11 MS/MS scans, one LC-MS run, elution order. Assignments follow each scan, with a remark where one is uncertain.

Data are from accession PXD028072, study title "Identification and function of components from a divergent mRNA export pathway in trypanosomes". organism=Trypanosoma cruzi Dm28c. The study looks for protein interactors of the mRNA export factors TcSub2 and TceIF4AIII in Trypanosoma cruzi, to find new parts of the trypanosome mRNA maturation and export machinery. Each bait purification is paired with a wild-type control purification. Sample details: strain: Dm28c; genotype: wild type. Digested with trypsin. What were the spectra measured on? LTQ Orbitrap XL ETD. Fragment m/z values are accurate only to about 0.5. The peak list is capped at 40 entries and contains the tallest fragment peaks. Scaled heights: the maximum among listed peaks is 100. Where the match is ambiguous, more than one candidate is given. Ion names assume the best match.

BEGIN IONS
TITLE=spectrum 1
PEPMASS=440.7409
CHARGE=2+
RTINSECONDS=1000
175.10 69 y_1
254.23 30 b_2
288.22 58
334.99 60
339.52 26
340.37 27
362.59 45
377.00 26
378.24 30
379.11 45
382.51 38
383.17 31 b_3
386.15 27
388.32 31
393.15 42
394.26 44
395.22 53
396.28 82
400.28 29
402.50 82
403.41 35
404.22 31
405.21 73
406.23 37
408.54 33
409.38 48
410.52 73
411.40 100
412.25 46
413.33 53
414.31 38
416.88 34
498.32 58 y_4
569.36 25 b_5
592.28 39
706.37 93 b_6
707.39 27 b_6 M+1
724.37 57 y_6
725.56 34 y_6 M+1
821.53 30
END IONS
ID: RPEVSHR (0.55)

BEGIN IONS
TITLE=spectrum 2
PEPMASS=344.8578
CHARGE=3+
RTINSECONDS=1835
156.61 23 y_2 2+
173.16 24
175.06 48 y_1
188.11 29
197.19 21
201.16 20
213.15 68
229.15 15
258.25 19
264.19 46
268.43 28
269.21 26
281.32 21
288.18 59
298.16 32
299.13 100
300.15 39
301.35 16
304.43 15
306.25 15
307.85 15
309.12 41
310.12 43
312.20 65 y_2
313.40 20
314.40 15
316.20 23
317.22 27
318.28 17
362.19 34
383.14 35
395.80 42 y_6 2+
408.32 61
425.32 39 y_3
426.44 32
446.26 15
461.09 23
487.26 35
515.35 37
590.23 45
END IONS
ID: ELHVELHR (0.70)

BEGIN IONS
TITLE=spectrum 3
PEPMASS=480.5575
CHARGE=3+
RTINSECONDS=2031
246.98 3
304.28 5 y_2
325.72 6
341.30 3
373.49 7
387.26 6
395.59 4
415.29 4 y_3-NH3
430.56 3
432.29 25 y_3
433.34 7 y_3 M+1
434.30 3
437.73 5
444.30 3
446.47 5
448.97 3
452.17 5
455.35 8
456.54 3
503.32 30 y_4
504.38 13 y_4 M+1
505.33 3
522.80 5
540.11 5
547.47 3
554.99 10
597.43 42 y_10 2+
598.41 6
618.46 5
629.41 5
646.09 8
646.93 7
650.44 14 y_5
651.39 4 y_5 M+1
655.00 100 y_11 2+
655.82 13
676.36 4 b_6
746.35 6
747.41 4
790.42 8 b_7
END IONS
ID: MDDKSVNFAQER (0.99)

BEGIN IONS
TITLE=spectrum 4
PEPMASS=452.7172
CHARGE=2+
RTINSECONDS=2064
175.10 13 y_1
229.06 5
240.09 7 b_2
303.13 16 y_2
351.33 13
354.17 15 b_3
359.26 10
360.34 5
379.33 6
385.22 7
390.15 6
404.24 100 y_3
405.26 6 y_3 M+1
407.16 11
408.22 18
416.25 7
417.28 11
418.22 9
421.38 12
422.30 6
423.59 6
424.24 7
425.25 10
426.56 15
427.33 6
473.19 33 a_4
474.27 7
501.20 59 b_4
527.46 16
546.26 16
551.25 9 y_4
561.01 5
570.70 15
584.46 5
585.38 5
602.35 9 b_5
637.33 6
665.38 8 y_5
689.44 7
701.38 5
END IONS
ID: (-17.03)-QQNFTQR (0.99)

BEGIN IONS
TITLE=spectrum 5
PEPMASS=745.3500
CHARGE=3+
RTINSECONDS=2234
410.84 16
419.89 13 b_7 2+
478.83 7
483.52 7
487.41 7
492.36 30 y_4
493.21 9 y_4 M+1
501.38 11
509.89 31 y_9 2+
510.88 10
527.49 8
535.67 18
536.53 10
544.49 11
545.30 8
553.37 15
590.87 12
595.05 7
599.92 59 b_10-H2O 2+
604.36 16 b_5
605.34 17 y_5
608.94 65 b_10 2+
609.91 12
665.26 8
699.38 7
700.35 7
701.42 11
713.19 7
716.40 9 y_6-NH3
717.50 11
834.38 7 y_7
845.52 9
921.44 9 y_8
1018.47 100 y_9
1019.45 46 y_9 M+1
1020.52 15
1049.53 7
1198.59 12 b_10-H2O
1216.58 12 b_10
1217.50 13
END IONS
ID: HSIEHFSYSQPSTQLSEEK (0.99)

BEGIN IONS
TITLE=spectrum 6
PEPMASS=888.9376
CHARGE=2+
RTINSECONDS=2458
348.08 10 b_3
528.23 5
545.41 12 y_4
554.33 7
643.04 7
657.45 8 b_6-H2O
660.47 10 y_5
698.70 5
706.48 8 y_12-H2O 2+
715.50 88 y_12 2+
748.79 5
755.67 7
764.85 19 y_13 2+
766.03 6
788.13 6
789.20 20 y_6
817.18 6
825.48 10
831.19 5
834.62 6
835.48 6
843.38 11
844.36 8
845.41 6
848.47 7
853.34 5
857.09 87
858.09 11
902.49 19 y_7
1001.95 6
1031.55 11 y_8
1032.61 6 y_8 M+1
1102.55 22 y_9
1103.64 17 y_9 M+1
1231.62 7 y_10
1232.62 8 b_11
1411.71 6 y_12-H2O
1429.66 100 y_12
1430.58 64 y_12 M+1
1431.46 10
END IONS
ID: M(+15.99)TVPTEAEIEDEKLR (0.99)

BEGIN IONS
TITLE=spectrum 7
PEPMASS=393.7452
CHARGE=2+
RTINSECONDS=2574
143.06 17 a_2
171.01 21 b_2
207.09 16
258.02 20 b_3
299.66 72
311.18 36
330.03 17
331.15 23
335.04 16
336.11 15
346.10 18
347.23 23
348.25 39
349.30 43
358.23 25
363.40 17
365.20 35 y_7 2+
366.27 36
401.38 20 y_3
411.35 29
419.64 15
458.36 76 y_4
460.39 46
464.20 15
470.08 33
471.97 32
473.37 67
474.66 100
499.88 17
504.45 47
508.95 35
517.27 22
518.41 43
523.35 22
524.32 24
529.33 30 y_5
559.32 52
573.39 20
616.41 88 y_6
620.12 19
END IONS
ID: GLSAGLLR (0.85)

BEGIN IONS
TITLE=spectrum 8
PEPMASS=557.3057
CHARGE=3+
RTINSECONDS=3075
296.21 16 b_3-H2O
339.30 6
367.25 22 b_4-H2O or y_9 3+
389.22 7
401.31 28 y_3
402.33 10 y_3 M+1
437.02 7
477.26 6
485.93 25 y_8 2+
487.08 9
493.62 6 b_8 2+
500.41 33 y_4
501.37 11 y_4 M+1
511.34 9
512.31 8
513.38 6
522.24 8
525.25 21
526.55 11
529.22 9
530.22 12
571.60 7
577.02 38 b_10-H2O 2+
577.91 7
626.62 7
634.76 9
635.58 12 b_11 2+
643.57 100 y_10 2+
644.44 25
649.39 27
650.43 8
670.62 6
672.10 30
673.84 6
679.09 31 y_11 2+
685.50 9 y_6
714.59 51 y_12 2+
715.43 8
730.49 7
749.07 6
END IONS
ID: ELAAWERENAVLLR (0.98)

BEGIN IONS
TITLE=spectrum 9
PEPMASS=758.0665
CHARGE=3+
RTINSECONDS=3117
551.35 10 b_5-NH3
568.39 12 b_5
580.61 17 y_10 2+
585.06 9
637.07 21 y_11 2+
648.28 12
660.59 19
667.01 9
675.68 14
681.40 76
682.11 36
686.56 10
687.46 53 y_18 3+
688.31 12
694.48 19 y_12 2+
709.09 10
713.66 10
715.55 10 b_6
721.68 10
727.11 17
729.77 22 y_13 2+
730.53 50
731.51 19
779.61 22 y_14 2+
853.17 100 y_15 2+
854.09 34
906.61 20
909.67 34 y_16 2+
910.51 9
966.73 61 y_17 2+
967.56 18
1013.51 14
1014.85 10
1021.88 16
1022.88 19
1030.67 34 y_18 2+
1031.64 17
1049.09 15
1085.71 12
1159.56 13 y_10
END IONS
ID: LVQNIM(+15.99)VADLPTTDLEEAKR (0.99)

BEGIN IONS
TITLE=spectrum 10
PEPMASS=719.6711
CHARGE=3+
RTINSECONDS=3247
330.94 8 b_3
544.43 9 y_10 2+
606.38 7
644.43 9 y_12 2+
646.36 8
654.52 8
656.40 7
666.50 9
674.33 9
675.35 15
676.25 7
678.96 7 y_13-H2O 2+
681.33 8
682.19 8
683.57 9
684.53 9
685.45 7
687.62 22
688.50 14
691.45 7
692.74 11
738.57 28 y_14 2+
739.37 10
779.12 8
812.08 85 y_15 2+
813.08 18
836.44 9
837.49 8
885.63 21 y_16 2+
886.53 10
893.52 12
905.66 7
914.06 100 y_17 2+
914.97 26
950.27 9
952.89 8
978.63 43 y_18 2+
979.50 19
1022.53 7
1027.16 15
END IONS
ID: NSEGFFTSSLGEGVNHAFTR (0.90)

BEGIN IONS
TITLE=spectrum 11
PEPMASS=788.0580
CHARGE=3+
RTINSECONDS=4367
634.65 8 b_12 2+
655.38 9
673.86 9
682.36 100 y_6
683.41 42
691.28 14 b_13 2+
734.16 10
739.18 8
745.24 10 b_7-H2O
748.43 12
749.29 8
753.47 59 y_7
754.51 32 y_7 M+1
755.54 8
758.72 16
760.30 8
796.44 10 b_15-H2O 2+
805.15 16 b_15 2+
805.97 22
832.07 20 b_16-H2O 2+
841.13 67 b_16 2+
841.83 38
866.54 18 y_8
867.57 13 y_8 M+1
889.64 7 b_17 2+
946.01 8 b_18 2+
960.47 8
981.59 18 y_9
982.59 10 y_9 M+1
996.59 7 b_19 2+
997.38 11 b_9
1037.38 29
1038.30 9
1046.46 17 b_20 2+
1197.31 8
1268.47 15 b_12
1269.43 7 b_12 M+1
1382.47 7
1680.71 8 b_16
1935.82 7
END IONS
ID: ADSDTC(+57.02)LSFAEAIDIAPITVPR (0.90)